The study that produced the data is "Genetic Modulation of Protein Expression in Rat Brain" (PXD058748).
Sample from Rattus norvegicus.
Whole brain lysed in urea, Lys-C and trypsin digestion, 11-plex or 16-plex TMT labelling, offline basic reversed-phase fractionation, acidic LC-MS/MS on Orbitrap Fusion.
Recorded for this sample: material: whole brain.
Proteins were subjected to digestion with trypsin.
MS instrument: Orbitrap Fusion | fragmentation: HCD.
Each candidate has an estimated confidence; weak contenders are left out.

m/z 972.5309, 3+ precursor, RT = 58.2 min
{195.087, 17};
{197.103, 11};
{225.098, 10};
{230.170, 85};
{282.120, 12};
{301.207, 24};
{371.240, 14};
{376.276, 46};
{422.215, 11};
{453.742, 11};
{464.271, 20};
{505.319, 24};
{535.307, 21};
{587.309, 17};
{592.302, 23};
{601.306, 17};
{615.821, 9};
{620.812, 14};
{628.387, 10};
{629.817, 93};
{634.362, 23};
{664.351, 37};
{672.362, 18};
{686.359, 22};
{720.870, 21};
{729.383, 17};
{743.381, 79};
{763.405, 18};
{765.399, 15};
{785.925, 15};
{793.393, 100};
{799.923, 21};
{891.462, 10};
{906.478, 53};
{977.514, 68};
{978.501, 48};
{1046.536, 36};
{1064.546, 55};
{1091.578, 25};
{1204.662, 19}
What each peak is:
- 376.276: y1
- 505.319: y2
- 634.362: y3
- 763.405: y4
- 891.462: y5
- 978.501: y6
- 1091.578: y7
- 1204.662: y8
- 301.207: b1
- 464.271: b2
- 535.307: b3
- 664.351: b4
- 793.393: b5
- 906.478: b6
- 977.514: b7
- 1064.546: b8
- 601.306: b9^2
- 629.817: b10^2
- 686.359: b11^2
- 743.381: b12^2
- 799.923: b13^2
- 1046.536: b8-H2O
- 592.302: b9-H2O^2
- 620.812: b10-H2O^2
- 765.399: a5
- 195.087: int. HG
- 197.103: int. SH-CO
- 225.098: int. SH
- 282.120: int. SHG
- 422.215: int. HGLN
- 230.170: intact tag
Match: (+229.16)-AYAEELASHGLNIILISQEEEK(+229.16)
Est. probability: 99%
Modifications: a TMT 6/10/11-plex tag on the N-terminus and a TMT 6/10/11-plex tag on K22
Chemical formula: C124[13C]8H213N29[15N]2O42
Monoisotopic mass: 2914.5693 Da
Error: +0.5 ppm
Matched intensity: 89%
Backbone bonds with an ion: 21 of 21
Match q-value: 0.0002
Protein match: Inactive hydroxysteroid dehydrogenase-like protein 1 (Hsdl1, Q4V8B7)
Protein positions: 82-103
Species: Rattus norvegicus
Observed mass: 2914.571 Da